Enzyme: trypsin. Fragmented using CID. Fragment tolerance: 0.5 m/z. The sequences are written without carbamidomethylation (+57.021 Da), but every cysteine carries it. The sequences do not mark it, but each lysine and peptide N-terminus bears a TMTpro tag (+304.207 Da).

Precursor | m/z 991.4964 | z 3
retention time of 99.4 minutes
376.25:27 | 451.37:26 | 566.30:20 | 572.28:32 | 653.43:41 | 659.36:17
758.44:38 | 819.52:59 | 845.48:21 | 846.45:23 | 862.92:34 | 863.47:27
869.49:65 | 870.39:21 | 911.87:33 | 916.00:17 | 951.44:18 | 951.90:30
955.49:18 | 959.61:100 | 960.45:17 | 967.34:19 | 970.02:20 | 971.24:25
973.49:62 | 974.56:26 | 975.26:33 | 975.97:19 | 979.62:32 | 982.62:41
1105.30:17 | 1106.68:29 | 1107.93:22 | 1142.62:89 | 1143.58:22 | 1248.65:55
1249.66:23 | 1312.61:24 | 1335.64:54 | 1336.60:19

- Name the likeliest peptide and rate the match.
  {"APVSVSCGGESPLDGICLSESDK": "very strong, 99%"}

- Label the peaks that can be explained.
  b1 376.25, y1 451.37, y2 566.30, b3 or y7++ 572.28, y3 653.43, b4 or b11-H2O++ 659.36, b5 758.44, y12++ 819.52, b6 845.48, y13++ 862.92, y5 869.49, y5 13C 870.39, b16++ 916.00, y16-NH3++ or y16-H2O++ 975.97, y6 982.62, y7 1142.62, y7 13C 1143.58, b10 1248.65, b10 13C 1249.66, y9 1312.61, b11 1335.64, b11 13C 1336.60

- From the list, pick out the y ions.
  y1, y2, y3, y5, y6, y7, y9, y12 and y13.

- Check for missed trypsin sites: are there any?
  None.

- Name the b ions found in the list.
  b1, b5, b6, b10, b11 and b16.

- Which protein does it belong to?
  Transforming acidic coiled-coil-containing protein 1 (TACC1, O75410), residues 581 to 603.